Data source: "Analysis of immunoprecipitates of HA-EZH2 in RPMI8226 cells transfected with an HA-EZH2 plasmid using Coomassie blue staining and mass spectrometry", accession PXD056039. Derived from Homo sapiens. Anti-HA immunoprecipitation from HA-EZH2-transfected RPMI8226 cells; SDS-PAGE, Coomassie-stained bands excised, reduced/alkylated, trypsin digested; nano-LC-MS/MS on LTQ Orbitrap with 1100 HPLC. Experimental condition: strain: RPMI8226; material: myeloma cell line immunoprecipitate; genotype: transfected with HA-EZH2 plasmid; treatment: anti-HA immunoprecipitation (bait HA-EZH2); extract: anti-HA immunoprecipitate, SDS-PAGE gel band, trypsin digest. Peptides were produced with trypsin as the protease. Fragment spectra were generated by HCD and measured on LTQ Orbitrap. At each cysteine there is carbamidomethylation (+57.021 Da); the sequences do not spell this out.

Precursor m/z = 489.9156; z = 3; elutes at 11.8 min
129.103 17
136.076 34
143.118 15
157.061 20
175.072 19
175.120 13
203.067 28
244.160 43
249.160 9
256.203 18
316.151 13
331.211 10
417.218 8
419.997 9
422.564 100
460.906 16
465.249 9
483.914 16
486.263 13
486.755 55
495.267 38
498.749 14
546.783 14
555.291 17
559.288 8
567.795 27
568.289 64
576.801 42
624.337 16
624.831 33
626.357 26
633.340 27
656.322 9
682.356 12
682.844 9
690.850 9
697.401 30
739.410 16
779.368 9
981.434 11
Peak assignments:
175.12 y1
331.21 y3
244.16 y4++
495.27 y9++
576.80 y10++
633.34 y11++
422.56 y11+++
690.85 y12++
460.91 y12+++
203.07 b2
316.15 b3
981.43 b9
486.26 y9-H2O++
486.76 y9-NH3++
567.80 y10-H2O++
568.29 y10-NH3++
624.34 y11-H2O++
624.83 y11-NH3++
175.07 a2
483.91 precursor-H2O+++
136.08 Imm-Y
Leading candidate: SDLYSSGRDRVGR
How sure: 0.99
Alternatives: none found
Elemental formula: C59H98N22O22 | Mass error: +1.6 ppm | Explained intensity: 70% | Bonds covered: 7 of 12 | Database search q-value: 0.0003 | Source protein: RNA-binding motif protein, X chromosome (RBMX, P38159) | Order taken from the database: S5-D9, V11-G12